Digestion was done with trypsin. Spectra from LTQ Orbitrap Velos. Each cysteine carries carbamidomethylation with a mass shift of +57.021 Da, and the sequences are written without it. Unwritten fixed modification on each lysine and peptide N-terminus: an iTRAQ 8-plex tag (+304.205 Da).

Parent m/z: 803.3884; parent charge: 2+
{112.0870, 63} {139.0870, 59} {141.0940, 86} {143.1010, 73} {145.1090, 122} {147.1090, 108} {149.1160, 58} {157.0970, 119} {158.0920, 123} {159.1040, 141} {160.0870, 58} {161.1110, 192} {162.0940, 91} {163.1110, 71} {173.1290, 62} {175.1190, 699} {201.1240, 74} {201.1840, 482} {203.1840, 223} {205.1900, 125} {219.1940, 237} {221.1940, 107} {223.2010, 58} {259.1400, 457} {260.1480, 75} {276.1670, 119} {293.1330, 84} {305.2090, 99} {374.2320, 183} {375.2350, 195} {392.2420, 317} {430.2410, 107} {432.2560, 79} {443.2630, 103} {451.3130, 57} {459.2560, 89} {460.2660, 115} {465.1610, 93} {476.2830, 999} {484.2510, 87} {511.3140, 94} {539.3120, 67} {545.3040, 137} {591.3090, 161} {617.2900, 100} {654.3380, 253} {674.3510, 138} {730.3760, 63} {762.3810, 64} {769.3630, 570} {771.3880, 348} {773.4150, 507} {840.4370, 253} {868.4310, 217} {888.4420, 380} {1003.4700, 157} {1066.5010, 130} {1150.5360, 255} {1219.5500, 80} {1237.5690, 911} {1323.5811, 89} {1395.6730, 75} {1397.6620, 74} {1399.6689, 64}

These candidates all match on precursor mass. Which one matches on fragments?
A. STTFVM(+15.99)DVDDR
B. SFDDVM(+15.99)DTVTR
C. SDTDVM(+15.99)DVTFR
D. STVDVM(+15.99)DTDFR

B, which is SFDDVM(+15.99)DTVTR.

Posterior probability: 0.99
Ion assignments: 175.1190 = y1; 276.1670 = y2; 375.2350 = y3; 476.2830 = y4; 591.3090 = y5; 392.2420 = b1; 539.3120 = b2; 654.3380 = b3; 769.3630 = b4; 868.4310 = b5; 158.0920 = y1-NH3; 259.1400 = y2-NH3; 459.2560 = y4-NH3; 773.4150 = y7-CH4SO; 888.4420 = y8-CH4SO; 1003.4700 = y9-CH4SO; 1150.5360 = y10-CH4SO; 1066.5010 = b7-CH4SO; 511.3140 = a2; 840.4370 = a5; 771.3880 = p-CH4SO++; 112.0870 = Imm-R-NH3